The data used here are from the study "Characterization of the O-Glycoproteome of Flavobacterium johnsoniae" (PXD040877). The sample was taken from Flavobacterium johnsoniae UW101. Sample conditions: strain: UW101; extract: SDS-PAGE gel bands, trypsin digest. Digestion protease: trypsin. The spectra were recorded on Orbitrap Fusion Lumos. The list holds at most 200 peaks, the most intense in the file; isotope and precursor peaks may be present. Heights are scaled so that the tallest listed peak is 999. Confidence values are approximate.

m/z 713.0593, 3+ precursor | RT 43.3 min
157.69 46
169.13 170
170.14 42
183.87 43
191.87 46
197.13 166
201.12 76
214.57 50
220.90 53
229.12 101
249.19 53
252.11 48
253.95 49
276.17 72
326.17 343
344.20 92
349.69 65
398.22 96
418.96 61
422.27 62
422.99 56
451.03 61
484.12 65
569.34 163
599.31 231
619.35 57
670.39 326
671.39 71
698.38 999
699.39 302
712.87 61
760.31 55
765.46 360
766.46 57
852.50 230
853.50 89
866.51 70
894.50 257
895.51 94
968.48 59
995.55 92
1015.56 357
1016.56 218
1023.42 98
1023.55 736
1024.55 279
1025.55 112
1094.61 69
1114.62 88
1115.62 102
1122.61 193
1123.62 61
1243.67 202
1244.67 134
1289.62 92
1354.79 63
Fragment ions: 422.27 y3, 569.34 y4, 765.46 y6, 852.50 y7, 1015.56 y8, 1114.62 y9, 1243.67 y10, 599.31 b5, 698.38 b6, 349.69 b6 2+, 398.22 b7 2+, 894.50 b8, 1023.55 b9, 1122.61 b10, 670.39 a6, 866.51 a8, 995.55 a9, 1094.61 a10, 169.13 int. VP-CO, 197.13 int. VP, 201.12 int. VE-CO, 229.12 int. VE, 276.17 int. FK, 326.17 int. PVE, 344.20 int. PVF, 619.35 int. PVFFK, 170.14 int. VP-CO iso1, 671.39 a6 iso1, 699.39 b6 iso1, 766.46 y6 iso1, 853.50 y7 iso1, 895.51 b8 iso1, 1016.56 y8 iso1, 1024.55 b9 iso1, 1025.55 b9 iso2, 1115.62 y9 iso1, 1244.67 y10 iso1
Peptide: (ac)-RLESAVPVEVYSPVFFKK - fair, 65%
Neutral mass: 2136.156 Da